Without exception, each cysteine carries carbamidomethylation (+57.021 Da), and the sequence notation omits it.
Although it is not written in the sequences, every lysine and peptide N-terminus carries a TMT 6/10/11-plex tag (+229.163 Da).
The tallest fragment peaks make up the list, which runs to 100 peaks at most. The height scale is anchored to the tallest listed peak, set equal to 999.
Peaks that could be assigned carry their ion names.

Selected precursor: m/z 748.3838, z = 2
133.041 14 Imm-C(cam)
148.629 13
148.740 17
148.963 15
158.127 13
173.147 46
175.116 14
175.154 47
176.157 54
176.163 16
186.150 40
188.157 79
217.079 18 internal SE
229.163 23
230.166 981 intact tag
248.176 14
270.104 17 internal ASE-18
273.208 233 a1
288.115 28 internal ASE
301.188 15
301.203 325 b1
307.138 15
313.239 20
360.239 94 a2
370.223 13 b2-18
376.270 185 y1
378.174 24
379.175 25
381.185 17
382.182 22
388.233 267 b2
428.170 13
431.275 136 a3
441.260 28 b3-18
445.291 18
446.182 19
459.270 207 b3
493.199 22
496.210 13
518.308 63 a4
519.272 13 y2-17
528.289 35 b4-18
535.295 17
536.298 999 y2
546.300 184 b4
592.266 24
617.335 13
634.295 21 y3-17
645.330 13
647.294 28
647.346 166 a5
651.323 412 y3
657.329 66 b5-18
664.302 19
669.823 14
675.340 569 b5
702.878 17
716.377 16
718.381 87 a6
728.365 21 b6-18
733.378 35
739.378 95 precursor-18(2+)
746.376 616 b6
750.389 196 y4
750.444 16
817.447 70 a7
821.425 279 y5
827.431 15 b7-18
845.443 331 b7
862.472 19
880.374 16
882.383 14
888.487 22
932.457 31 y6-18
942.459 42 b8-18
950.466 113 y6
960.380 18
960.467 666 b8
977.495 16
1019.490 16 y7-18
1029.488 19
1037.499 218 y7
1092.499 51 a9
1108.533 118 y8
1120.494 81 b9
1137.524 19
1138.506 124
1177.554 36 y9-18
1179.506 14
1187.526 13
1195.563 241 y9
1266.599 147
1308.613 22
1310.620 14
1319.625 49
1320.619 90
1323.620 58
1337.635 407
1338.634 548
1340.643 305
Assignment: ASASEAVDCK
P(correct): 99%
PTMs: only the fixed ones
Error: -14.9 ppm

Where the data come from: Material from Mus musculus was analysed. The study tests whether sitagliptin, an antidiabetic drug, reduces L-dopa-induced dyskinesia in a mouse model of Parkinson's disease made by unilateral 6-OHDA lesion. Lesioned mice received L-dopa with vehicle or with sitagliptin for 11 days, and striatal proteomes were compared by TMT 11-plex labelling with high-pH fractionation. Sample details: run type: fraction series; material: striatum; mixed conditions: vehicle + L-dopa and sitagliptin + L-dopa; fraction: fraction 01. The proteins were cleaved with trypsin. Mass spectrometer Orbitrap Exploris 240, fragmentation HCD.